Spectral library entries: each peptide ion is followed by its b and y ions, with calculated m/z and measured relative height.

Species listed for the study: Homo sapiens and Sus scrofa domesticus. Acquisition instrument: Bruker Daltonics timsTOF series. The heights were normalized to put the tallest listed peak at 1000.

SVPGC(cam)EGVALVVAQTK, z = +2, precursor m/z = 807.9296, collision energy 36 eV
[447.2562, 736] [y4]
[501.2126, 439] [b5]
[546.3246, 517] [y5]
[645.3930, 209] [y6]
[758.4771, 923] [y7]
[829.5142, 363] [y8]
[928.5826, 1000] [y9]
[970.4662, 846] [b10]
[985.6041, 231] [y10]
[1428.7516, 494] [y14]

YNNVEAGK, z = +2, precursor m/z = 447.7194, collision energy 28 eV
[275.1714, 910] [y3]
[278.1135, 793] [b2]
[392.1565, 216] [b3]
[404.2140, 1000] [y4]
[503.2824, 261] [y5]
[617.3253, 766] [y6]
[620.2675, 171] [b5]
[731.3682, 712] [y7]

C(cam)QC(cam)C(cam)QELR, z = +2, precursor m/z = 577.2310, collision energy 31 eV
[288.2030, 787] [y2]
[289.0965, 350] [b2]
[417.2456, 311] [y3]
[449.1272, 320] [b3]
[545.3042, 1000] [y4]
[705.3348, 437] [y5]
[737.2164, 350] [b5]
[865.3655, 650] [y6]
[866.2590, 223] [b6]
[993.4241, 345] [y7]

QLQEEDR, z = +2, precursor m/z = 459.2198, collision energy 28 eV
[419.1885, 413] [y3]
[499.2511, 520] [b4]
[548.2311, 400] [y4]
[676.2897, 1000] [y5]
[743.3206, 333] [b6]
[789.3737, 653] [y6]

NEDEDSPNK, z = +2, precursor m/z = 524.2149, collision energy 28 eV
[358.2085, 494] [y3]
[445.2405, 684] [y4]
[560.2675, 1000] [y5]
[689.3101, 785] [y6]
[690.2213, 240] [b6]
[804.3370, 671] [y7]
[933.3796, 633] [y8]

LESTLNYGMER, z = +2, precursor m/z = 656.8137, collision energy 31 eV
[243.1339, 566] [b2]
[435.2020, 371] [y3]
[492.2235, 455] [y4]
[655.2868, 371] [y5]
[658.3406, 336] [b6]
[769.3298, 1000] [y6]
[882.4138, 322] [y7]
[983.4615, 399] [y8]
[1009.4659, 245] [b9]
[1070.4935, 455] [y9]
[1199.5361, 329] [y10]

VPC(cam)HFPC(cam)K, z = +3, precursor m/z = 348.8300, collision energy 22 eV
[307.1435, 480] [y2]
[357.1591, 434] [b3]
[404.1962, 1000] [y3]
[424.6807, 550] [y6^2+]
[473.2071, 293] [y7^2+]
[494.2180, 379] [b4]
[551.2646, 348] [y4]
[688.3235, 389] [y5]
[848.3542, 374] [y6]

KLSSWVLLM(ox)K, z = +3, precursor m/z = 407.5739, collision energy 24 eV
[294.1482, 908] [y2]
[407.2323, 592] [y3]
[416.2504, 796] [b4]
[520.3163, 1000] [y4]
[602.3297, 275] [b5]
[701.3981, 408] [b6]

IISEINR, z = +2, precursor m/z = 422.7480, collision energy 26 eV
[289.1619, 469] [y2]
[402.2459, 276] [y3]
[531.2885, 213] [y4]
[618.3206, 1000] [y5]
[731.4046, 228] [y6]

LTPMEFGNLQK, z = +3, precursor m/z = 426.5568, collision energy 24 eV
[275.1714, 288] [y2]
[312.1918, 466] [b3]
[388.2554, 507] [y3]
[443.2323, 370] [b4]
[502.2984, 377] [y4]
[532.2657, 452] [y9^2+]
[559.3198, 1000] [y5]
[572.2748, 349] [b5]
[706.3882, 473] [y6]
[835.4308, 418] [y7]
[966.4713, 158] [y8]

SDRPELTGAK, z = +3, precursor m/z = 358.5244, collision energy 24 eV
[218.1499, 344] [y2]
[275.1714, 104] [y3]
[359.1674, 276] [b3]
[376.2191, 214] [y4]
[456.2201, 240] [b4]
[493.7669, 349] [y9^2+]
[585.2627, 1000] [b5]
[618.3457, 130] [y6]
[698.3468, 214] [b6]